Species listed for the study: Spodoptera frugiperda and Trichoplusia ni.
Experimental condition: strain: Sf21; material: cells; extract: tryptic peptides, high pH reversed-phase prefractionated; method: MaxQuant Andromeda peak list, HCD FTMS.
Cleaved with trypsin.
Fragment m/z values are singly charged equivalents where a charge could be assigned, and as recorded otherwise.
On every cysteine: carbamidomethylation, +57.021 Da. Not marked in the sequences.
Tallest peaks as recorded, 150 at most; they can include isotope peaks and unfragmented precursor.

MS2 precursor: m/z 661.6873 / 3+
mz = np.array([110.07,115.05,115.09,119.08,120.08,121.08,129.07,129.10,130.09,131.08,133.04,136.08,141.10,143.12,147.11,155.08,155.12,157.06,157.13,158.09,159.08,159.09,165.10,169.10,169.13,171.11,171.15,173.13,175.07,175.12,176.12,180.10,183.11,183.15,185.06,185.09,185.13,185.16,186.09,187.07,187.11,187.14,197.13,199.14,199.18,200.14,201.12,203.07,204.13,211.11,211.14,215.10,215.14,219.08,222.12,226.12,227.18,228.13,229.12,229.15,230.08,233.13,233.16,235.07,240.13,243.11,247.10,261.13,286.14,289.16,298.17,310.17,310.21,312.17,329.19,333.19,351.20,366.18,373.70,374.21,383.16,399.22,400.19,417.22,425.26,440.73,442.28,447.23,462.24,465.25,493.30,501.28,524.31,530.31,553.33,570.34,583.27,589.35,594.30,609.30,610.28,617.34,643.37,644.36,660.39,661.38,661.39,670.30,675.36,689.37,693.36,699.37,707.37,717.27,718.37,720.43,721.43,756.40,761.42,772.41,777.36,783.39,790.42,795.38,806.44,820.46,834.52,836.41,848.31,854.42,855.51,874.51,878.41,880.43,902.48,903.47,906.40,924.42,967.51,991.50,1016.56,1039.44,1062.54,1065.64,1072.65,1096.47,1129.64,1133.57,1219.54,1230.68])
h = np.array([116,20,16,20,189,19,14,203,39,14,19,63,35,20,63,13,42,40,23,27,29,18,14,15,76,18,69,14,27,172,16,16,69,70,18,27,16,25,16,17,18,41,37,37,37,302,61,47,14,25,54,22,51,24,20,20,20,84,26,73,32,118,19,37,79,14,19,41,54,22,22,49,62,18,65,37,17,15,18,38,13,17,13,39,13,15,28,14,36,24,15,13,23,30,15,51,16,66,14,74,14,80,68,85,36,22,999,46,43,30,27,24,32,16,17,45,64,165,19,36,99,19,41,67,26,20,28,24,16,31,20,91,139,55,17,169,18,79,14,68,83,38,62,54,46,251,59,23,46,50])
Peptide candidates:
1) M[+15.9949]LINQHTLLFGEQIGPR 99%
Mods: oxidation on M1; Chemical formula: C88H143N25O25S; Error: -0.4 ppm; Cleavages seen: 12 of 16; Measured neutral mass: 1982.040 Da
Peak assignments: 175.12 is y1, 329.19 is y3, 165.10 is y3++, 442.28 is y4, 570.34 is y5, 699.37 is y6, 756.40 is y7, 903.47 is y8, 1016.56 is y9, 1129.64 is y10, 1230.68 is y11, 261.13 is b2, 374.21 is b3, 854.42 is b7, 967.51 is b8, 158.09 is y1-NH3, 312.17 is y3-NH3, 197.13 is b2-CH4SO, 310.21 is b3-CH4SO, 689.37 is b6-CH4SO, 790.42 is b7-CH4SO, 836.41 is b7-H2O, 233.13 is a2, 110.07 is immonium H, 120.08 is immonium F, 121.08 is immonium F 13C, 176.12 is y1 13C